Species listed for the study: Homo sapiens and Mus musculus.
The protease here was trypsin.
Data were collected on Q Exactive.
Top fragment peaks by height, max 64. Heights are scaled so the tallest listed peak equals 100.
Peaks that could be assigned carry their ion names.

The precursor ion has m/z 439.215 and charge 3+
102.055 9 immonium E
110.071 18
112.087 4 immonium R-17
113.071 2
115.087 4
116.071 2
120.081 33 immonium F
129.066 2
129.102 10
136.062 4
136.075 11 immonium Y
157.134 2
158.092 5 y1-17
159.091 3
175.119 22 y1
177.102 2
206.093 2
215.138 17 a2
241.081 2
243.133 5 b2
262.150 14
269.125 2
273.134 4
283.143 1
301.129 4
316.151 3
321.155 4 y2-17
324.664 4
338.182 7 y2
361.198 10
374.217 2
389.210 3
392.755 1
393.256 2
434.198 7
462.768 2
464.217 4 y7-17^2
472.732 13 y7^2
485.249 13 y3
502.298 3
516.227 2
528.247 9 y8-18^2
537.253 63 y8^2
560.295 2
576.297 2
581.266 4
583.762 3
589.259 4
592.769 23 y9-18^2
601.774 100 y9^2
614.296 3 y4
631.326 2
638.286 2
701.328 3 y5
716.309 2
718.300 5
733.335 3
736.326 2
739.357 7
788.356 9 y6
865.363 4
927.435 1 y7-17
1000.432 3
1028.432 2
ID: LEERSSEFYR (0.99)
Modifications: none
Elemental formula: C57H86N16O20
Explained intensity: 69%
Bonds covered: 9 of 9
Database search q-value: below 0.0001
Protein: MICOS complex subunit MIC19 (CHCHD3, Q9NX63)
Residues: 148-157
Organism: Homo sapiens
Stretches of unproven order: none